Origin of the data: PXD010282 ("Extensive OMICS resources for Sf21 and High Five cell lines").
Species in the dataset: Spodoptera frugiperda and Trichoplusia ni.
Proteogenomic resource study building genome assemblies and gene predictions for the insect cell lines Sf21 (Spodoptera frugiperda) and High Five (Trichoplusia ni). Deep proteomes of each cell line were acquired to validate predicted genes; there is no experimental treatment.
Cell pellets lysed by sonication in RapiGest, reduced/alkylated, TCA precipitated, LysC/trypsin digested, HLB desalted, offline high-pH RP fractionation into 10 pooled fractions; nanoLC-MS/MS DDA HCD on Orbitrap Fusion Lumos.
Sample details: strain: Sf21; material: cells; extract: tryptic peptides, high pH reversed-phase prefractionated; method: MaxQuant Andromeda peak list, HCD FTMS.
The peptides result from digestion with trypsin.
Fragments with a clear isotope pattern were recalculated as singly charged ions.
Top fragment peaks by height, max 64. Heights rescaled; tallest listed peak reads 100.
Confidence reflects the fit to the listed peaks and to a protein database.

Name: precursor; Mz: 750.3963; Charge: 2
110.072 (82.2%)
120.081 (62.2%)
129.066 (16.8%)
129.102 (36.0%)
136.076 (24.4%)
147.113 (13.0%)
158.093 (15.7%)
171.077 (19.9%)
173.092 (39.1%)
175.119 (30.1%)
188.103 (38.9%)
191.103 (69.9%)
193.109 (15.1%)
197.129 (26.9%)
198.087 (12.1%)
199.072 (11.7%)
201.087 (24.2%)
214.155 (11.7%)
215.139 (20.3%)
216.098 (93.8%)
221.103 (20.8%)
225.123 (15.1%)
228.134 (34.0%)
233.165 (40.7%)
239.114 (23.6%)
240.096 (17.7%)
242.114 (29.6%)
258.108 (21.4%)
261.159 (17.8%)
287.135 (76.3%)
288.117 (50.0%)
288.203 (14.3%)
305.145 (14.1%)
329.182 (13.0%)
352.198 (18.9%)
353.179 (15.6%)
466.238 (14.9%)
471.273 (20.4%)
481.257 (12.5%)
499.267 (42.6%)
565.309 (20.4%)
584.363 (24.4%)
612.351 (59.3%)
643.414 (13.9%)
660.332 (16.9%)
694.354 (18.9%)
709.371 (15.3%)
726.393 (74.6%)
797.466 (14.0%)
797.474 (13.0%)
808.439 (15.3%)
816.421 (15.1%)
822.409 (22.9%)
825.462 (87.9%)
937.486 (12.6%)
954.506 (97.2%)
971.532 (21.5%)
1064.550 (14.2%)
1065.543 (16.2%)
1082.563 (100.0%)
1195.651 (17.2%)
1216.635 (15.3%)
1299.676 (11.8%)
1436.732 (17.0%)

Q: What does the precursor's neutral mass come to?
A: 1498.778 Da = 2 × (m/z − 1.00728).

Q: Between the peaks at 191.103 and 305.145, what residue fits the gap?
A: The separation is 114.042, consistent with asparagine (N) at residue mass 114.043.

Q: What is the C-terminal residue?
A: Alanine, i.e. A.

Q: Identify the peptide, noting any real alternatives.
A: FITHLNVEQINTA
Chance of being right: 99%

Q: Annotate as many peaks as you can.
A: immonium H (110.07), immonium F (120.08), y2-H2O+ (173.09), internal NT-CO (188.10), y2+ (191.10), internal IT-H2O (197.13), internal NT-H2O (198.09), internal IT (215.14), internal NT (216.10), internal TH-H2O (221.10), internal LN (228.13), a2+ (233.17), internal TH (239.11), internal EQ-H2O (240.10), internal EQ (258.11), b2+ (261.16), y3-H2O+ (287.14), y3-NH3+ (288.12), y3+ (305.15), internal INT (329.18), internal ITH (352.20), internal THLN (466.24), a4+ (471.27), b4-H2O+ (481.26), b4+ (499.27), b5+ (612.35), b6-NH3+ (709.37), b6+ (726.39), a7+ (797.47), b7-NH3+ (808.44), b7+ (825.46), b8-NH3+ (937.49), b8+ (954.51), b9-H2O+ (1064.55), b9-NH3+ (1065.54), b9+ (1082.56), b10+ (1195.65)

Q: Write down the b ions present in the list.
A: b2, b4, b5, b6, b7, b8, b9 and b10.